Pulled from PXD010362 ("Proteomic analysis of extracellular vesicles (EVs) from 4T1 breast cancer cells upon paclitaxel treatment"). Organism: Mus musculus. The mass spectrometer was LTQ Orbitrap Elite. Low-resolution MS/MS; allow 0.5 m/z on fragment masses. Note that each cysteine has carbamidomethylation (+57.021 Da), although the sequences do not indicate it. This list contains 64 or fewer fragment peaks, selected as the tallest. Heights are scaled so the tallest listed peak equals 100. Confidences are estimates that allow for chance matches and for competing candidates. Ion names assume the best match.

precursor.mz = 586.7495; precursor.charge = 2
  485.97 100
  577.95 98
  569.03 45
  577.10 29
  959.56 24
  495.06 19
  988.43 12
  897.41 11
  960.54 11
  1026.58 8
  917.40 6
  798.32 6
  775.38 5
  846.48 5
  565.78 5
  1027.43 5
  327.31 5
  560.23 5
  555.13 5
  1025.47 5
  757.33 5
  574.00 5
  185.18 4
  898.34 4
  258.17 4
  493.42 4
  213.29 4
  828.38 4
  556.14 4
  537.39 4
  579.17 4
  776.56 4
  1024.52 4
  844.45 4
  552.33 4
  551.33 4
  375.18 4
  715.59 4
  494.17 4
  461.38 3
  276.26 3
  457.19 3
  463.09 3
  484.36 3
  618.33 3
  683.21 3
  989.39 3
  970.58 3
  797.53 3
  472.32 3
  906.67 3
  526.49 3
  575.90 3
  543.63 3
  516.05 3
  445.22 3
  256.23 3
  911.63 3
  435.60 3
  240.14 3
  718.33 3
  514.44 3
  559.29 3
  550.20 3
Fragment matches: no ion series assigned
First choice: unassigned